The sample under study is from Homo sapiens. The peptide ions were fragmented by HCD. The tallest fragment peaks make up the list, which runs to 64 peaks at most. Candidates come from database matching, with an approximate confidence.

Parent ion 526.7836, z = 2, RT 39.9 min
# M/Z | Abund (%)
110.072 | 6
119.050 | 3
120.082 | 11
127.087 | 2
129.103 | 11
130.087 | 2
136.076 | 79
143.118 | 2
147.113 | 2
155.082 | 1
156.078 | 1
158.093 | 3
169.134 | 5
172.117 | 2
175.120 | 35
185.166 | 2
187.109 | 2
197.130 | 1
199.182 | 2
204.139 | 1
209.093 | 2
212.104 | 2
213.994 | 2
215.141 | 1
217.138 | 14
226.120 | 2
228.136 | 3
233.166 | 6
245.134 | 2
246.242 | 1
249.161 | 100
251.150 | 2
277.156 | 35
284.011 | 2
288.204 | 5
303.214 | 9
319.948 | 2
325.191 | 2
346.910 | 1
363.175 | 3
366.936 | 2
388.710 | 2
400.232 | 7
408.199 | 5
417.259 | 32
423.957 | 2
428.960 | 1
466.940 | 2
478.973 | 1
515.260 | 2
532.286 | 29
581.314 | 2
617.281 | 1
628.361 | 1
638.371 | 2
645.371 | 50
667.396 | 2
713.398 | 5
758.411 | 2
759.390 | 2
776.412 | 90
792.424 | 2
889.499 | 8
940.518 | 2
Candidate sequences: {"YLMLDNKR": "near certain, 99%"}
Elemental formula: C46H77N13O13S
Monoisotopic mass: 1051.5485 Da
Precursor mass error: +4.0 ppm
Backbone bonds with an ion: 7 of 7
Source protein: Signal transducer and activator of transcription 1-alpha/beta (STAT1, P42224)
Protein positions: 203-210
Organism: Homo sapiens
Peak assignments:
  249.161 a(2)
  776.412 y(6)
  136.076 immonium Y
  645.371 y(5)
  277.156 b(2)
  175.120 y(1)
  417.259 y(3)
  532.286 y(4)
  217.138 int. LM-CO
  303.214 y(2)
  889.499 y(7)
  400.232 y(3)-NH3
  408.199 b(3)
  158.093 y(1)-NH3
  245.134 int. LM
  759.390 y(6)-NH3
  515.260 y(4)-NH3
  388.710 y(6)++